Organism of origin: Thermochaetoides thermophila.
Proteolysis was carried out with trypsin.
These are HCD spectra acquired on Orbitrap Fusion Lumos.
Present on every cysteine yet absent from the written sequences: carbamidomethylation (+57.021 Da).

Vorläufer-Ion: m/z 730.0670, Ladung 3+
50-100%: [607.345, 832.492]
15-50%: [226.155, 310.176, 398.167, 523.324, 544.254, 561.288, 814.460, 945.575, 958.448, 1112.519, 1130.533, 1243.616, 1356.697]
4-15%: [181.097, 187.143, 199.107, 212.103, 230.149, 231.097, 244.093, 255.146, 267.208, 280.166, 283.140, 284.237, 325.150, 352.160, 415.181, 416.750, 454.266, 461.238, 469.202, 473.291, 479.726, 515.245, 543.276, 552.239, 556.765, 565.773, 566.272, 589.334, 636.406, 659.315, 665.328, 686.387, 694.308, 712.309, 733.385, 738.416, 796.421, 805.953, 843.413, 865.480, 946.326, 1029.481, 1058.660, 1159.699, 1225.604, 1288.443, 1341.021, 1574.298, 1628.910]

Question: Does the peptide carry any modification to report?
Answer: No, there is none to report.

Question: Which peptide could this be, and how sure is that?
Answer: KTETTPGGADATILPKPTVYK (confidence 0.99)

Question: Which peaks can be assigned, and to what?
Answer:
y2 +YK	310.176
y5 +PTV	607.345
y7 +PK	832.492
y7++	416.750
y8 +L	945.575
y8++	473.291
y9 +I	1058.660
y10 +T	1159.699
y16++	814.460
b2 +KT	230.149
b5 +ETT	561.288
b9	843.413
b10 +D	958.448
b10++	479.726
b11 +A	1029.481
b11++	515.245
b12 +T	1130.533
b12++	565.773
b13 +I	1243.616
b14 +L	1356.697
y5-H2O	589.334
b5-H2O	543.276
b12-H2O	1112.519
b12-H2O++	556.765
b13-H2O	1225.604
internal TP-H2O	181.097
internal TP	199.107
internal PGG	212.103
internal PK	226.155
internal TE	231.097
internal GAD	244.093
internal PGGA	283.140
internal PGGAD	398.167
internal PTVY	461.238
internal PGGADA	469.202
internal PKPTV	523.324
internal PKPTVY	686.387
b12++ isotope	566.272

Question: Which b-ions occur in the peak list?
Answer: b2, b5, b9, b10, b11, b12, b13 and b14.